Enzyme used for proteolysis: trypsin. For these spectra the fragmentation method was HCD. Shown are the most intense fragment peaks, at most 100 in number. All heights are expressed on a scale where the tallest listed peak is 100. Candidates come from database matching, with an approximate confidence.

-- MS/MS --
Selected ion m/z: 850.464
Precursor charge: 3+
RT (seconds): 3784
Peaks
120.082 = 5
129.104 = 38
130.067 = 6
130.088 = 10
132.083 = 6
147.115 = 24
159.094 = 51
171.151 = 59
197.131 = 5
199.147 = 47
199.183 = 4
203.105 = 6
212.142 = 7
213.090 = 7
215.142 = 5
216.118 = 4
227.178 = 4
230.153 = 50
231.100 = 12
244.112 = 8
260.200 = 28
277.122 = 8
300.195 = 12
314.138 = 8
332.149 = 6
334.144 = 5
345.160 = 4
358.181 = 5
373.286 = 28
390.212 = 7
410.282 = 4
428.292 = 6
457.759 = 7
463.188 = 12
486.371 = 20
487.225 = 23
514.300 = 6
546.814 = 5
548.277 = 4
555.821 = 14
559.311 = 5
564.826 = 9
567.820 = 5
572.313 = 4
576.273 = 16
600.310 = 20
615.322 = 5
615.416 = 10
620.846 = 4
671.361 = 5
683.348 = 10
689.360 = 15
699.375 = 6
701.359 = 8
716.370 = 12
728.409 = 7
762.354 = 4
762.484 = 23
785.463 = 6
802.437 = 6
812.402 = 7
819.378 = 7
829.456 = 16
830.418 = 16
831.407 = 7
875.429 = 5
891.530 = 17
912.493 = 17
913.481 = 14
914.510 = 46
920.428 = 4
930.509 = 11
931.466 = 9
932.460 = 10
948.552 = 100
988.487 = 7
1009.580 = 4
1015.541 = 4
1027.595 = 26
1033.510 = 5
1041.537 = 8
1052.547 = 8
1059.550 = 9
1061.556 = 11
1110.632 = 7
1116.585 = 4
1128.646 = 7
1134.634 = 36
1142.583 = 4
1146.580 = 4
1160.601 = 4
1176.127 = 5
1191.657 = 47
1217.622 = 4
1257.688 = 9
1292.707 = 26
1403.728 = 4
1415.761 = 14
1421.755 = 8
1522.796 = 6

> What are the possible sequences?
1) VVTKPPYEITETGWGEFEIIIK: 99%

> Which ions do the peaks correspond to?
948.552,y8
171.151,a2
159.094,imm(W)
230.153,TK internal
1191.657,y10
199.147,b2
914.510,b8
129.104,y1-H2O
1134.634,y9
260.200,y2
373.286,y3
1292.707,y11
1027.595,b9
147.115,y1
487.225,PPYE internal
762.484,y6
486.371,y4
600.310,PPYEI internal
891.530,y7
1415.761,b13
555.821,b10-H2O²⁺
300.195,b3
231.100,TE internal
463.188,GEFE internal
1061.556,y18²⁺
130.088,y1-NH3
615.416,y5
564.826,b10²⁺
1257.688,b11
277.122,EF internal
244.112,GW internal
701.359,PPYEIT internal
1052.547,y18-H2O²⁺
314.138,TET-H2O internal
1421.755,y12
1128.646,b10
1110.632,b10-H2O
213.090,TE-H2O internal
212.142,TK-H2O internal
457.759,b8²⁺
785.463,b7
332.149,TET internal
514.300,b9²⁺
428.292,b4
203.105,TE-CO internal
699.375,b13-H2O²⁺
1522.796,y13
120.082,imm(F)
559.311,y9-NH3²⁺
567.820,y9²⁺
358.181,PPY internal
197.131,IT-H2O internal
334.144,GEF internal
1176.127,y20²⁺
671.361,b12-NH3²⁺
215.142,IT internal
216.118,GW-CO internal
1009.580,b9-H2O
410.282,b4-H2O
199.183,II-CO internal
345.160,TGW internal
227.178,II internal
1403.728,y12-H2O

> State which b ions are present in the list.
b2, b3, b4, b7, b8, b9, b10, b11 and b13.

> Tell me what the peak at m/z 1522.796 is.
Ion: y13. m/z: 1522.796. Corresponds to the last 13 residues (TETGWGEFEIIIK), charge 1+.

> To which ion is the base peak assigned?
At m/z 948.552 the ion is y8, which denotes the last 8 residues (GEFEIIIK), charge 1+.